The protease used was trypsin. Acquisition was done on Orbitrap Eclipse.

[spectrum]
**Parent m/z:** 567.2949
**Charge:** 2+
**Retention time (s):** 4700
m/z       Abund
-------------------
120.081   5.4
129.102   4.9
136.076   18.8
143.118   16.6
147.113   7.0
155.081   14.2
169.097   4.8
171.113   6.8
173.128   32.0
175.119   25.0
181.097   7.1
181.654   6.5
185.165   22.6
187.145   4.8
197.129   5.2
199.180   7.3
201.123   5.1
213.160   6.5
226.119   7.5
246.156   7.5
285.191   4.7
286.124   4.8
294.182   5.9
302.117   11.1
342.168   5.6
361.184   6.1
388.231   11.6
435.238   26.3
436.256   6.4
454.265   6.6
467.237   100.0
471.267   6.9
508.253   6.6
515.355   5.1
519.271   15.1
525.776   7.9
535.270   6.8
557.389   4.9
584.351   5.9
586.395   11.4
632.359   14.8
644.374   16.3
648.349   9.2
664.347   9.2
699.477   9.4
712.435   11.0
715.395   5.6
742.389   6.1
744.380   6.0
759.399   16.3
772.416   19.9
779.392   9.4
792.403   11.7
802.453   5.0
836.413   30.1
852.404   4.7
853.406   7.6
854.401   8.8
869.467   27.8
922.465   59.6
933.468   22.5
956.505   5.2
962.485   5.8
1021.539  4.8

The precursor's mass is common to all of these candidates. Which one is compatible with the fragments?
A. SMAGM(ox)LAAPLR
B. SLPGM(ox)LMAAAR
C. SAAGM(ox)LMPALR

Chosen: B (SLPGM(ox)LMAAAR).

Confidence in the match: 85%
Competing matches: SLPGMLM(ox)AAAR [15%]
Identified fragments for the leading candidate:
* 175.119 = y1
* 246.156 = y2
* 388.231 = y4
* 519.271 = y5
* 632.359 = y6
* 779.392 = y7
* 836.413 = y8
* 933.468 = y9
* 467.237 = y9 2+
* 201.123 = b2
* 715.395 = y7-CH4SO
* 772.416 = y8-CH4SO
* 869.467 = y9-CH4SO
* 435.238 = y9-CH4SO 2+
* 173.128 = a2
* 302.117 = PGM(ox) internal
Looks chimeric with: LVYDLQLDR (2+, m/z 567.81): b2 213.160, y5 644.374, y6 759.399, y7 922.465, y8 1021.539